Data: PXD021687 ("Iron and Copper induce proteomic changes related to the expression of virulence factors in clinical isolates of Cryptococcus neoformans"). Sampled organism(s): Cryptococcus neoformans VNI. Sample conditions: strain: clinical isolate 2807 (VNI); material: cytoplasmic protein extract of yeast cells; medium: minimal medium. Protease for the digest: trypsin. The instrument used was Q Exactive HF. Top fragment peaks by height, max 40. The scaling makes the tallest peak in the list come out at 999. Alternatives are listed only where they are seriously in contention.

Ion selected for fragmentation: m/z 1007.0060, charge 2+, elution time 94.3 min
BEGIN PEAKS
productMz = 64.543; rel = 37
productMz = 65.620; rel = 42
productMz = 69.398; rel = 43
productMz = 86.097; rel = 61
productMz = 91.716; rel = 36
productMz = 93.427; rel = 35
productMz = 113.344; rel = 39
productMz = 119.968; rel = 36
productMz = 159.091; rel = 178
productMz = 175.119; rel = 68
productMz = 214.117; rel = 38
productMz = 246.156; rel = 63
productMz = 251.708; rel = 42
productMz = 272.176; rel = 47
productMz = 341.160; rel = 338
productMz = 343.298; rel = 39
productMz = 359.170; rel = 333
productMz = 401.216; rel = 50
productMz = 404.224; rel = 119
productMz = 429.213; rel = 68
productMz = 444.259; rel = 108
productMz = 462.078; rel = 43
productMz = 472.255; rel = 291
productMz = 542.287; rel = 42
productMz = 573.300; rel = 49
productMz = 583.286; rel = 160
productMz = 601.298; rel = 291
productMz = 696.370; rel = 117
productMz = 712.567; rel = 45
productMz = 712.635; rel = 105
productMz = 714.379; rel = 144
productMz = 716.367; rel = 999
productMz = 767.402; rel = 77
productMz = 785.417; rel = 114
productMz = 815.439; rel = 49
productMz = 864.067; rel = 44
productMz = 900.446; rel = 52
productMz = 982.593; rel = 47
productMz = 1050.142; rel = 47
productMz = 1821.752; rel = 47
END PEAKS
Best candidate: ATWIELADPNSVPSQGTAR
Estimated confidence: 0.99
Runners-up: none in contention
PTMs: none
Chemical formula: C87H137N25O30
Error: +0.6 ppm
Intensity explained: 81%
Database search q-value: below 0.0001
Explained peaks:
ion	m/z
imm. L/I	86.097
imm. W	159.091
y1	175.119
y2	246.156
b3-18	341.160
b3	359.170
internal TWI	401.216
y4	404.224
internal WIE	429.213
a4	444.259
b4	472.255
a5	573.300
b5-18	583.286
b5	601.298
b6-18	696.370
b6	714.379
y7	716.367
b7-18	767.402
b7	785.417
y8	815.439
b8	900.446